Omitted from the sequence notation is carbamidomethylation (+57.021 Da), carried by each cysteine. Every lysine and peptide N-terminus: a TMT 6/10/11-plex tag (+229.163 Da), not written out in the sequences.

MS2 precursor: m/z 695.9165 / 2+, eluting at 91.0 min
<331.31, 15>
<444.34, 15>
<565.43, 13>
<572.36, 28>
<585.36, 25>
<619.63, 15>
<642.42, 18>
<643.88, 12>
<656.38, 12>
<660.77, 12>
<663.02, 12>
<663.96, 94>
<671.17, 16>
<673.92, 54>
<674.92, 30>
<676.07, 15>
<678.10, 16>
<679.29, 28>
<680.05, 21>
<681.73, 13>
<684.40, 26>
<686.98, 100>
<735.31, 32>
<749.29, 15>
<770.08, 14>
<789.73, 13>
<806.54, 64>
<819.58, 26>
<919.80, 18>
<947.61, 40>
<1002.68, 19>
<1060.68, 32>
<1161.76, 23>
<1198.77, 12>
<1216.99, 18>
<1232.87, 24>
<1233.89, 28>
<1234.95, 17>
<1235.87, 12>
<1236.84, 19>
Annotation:
| m/z | ion |
|---|---|
| 331.31 | b1 |
| 444.34 | b2 |
| 572.36 | b3 |
| 585.36 | y5 |
| 656.38 | y6 |
| 686.98 | parent-H2O^2+ |
| 735.31 | b4 |
| 806.54 | b5 |
| 819.58 | y7 |
| 947.61 | y8 |
| 1002.68 | b7 |
| 1060.68 | y9 |
| 1198.77 | b9-H2O |
Best match: TIQYAPVTIR
P(correct): 99%
PTMs: only the fixed ones
Calculated monoisotopic mass: 1389.8183 Da
Error: +0.1 ppm
Share of listed intensity explained: 41%
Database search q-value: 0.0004
From protein: Uncharacterized protein (PAPYR_3739, A0ABQ8URN8)
Position in protein: 705-714
Organism: Paratrimastix pyriformis
Precursor neutral mass: 1389.818 Da

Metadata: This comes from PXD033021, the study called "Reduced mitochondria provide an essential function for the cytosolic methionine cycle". Derived from Paratrimastix pyriformis. The sample: material: cells; tmt channels: differential centrifugation subcellular fractions (LOPIT). Digestion protease: trypsin. Data were collected with CID fragmentation on Orbitrap Fusion. Fragment tolerance: 0.5 m/z.